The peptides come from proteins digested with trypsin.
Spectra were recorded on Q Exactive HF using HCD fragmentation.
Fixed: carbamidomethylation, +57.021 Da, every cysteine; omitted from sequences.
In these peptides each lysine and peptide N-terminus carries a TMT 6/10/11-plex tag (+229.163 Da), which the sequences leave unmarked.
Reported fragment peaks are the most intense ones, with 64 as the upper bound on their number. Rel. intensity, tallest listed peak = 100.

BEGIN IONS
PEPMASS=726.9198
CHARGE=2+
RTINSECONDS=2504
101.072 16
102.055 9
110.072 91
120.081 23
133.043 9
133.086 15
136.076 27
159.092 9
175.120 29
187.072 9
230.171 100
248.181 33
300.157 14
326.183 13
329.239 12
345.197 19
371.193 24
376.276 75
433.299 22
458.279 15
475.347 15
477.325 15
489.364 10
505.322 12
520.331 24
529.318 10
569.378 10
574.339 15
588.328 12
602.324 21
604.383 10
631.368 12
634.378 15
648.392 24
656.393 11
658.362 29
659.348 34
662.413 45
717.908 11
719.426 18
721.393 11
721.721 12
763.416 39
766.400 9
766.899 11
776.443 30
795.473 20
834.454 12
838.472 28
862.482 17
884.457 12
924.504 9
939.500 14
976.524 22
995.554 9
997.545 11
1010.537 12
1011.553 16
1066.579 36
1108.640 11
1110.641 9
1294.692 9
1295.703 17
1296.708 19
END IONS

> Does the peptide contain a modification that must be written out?
The answer is no.

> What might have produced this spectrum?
{"DLAEPELLPAR": "99%"}

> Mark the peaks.
230.171 = cleaved tag; 658.362 = b4+; 175.120 = y1+; 795.473 = y7+; 345.197 = b1+; 458.279 = b2+; 326.183 = y3-NH3+; 884.457 = b6+; 1108.640 = y10+; 717.908 = parent-H2O++; 997.545 = b7+; 569.378 = y5+; 529.318 = b3+; 102.055 = immonium E; 995.554 = y9+; 1110.641 = b8+; 924.504 = y8+

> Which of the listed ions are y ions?
y1, y5, y7, y8, y9 and y10.

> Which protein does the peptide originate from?
Zinc finger, HIT-type containing 2 (Znhit2, F7FG21), residues 186 to 196.